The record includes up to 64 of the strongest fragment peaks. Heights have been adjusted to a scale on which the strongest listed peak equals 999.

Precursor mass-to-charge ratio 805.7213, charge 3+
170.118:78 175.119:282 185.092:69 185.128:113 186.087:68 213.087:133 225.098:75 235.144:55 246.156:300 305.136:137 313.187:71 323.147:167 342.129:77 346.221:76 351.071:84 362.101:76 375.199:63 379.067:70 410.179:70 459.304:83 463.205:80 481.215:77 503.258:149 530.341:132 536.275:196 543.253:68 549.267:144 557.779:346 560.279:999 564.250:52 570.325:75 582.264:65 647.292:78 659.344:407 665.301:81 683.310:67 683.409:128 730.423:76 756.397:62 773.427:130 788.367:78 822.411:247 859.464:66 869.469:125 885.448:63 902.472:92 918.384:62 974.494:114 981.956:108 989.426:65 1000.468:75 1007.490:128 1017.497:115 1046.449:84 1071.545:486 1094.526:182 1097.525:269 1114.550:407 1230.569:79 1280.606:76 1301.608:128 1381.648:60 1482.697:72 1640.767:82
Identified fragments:
175.119 y1
346.221 y2
459.304 y3
530.341 y4
773.427 y6
902.472 y7
1017.497 y8
1114.550 y9
557.779 y9 2+
185.128 b2
313.187 b3
570.325 b5
683.409 b6
869.469 b8
1230.569 b11
1301.608 b12
756.397 y6-NH3
885.448 y7-NH3
1000.468 y8-NH3
1097.525 b10-H2O
549.267 b10-H2O 2+
342.129 internal PDE
362.101 internal MDD
Interpretation: AIQKELGEMDDAPDENEALK(carb)R (prob. 90%)
PTMs: carbamylation on K20
Intensity explained: 36%
Cleavages seen: 14 of 20
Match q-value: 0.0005

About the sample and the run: Cleaved with trypsin. The mass spectrometer used was Q Exactive HF, with HCD as the fragmentation method.